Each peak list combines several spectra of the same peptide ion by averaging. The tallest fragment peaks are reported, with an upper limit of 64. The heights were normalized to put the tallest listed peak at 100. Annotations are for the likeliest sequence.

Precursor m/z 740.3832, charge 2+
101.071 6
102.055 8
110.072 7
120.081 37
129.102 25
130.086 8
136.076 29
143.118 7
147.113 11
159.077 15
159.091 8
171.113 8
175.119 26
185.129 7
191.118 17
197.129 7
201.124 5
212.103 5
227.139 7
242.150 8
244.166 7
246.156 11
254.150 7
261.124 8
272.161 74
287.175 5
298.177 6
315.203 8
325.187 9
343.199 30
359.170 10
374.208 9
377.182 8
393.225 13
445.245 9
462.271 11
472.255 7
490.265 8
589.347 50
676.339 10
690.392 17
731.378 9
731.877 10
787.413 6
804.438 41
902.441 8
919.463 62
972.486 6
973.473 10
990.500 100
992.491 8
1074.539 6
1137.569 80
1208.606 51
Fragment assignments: y1 = 175.119, y2 = 246.156, y3 = 393.225, y5 = 589.347, y6 = 690.392, y7 = 804.438, y8 = 919.463, y9 = 990.500, y10 = 1137.569, y11 = 1208.606, b2 = 159.077, b3 = 272.161, b4 = 343.199, b5 = 490.265, y7-NH3 = 787.413, y8-NH3 = 902.441, y9-H2O = 972.486, y9-NH3 = 973.473, b3-H2O = 254.150, b4-H2O = 325.187, b5-H2O = 472.255, a3 = 244.166, a4 = 315.203, a5 = 462.271, parent-H2O²⁺ = 731.378, parent-NH3²⁺ = 731.877, internal GI-CO = 143.118, internal GI = 171.113, internal IA = 185.129, internal PV = 197.129, internal GIA = 242.150, internal TPV = 298.177, internal TPVF = 445.245, F immonium = 120.081
Proposed sequence: TGIAFADNTPVFAR
Estimated confidence: very high
Alternatives: none
Chemical formula: C67H102N18O20
Cleavages seen: 11 of 13
Protein: Outer membrane protein YaiO (yaiO, Q47534)
Location: 93-106
Residues the ladder does not order: T1-G2, P10-V11

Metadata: Derived from Escherichia coli. Fragmentation technique: HCD.